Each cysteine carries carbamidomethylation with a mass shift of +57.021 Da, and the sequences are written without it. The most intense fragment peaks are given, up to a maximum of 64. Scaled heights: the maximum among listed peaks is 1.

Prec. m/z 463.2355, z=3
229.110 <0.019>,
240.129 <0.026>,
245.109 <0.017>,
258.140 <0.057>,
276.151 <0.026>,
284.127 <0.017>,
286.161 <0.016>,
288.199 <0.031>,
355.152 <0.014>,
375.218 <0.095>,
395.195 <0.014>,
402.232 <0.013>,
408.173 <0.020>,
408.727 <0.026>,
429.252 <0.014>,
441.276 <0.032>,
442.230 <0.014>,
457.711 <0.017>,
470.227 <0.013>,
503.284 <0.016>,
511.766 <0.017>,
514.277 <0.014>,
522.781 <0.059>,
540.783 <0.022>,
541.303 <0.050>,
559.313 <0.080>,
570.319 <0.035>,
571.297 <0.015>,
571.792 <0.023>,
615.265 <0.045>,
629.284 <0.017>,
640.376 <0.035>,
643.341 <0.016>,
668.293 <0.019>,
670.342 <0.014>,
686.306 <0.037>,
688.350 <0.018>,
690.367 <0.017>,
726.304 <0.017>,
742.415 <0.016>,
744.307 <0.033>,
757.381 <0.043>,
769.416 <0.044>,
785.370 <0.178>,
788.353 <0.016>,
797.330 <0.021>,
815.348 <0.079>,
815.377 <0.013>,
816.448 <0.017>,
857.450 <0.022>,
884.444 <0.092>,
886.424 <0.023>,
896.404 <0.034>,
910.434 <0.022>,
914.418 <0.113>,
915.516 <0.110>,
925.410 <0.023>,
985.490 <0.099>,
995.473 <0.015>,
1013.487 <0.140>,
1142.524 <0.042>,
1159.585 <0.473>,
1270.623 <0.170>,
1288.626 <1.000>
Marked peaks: y2 at 276.151, y3 at 375.218, y7 at 816.448, y7++ at 408.727, y8 at 915.516, y9++ at 522.781, y10 at 1159.585, y11 at 1288.626, b8 at 914.418, b8++ at 457.711, b9 at 1013.487, y2-H2O at 258.140, y9-NH3++ at 514.277, y10-H2O++ at 571.297, y11-H2O at 1270.623, b8-H2O at 896.404, b9-H2O at 995.473, a9 at 985.490
ID: VEDEVRDAVVEK [very high]
Matched intensity: 64%
Cleavages seen: 8 of 11
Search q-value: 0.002
Neutral mass: 1386.685 Da
Order taken from the database: R6-A8, E11-K12

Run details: The digesting enzyme was trypsin.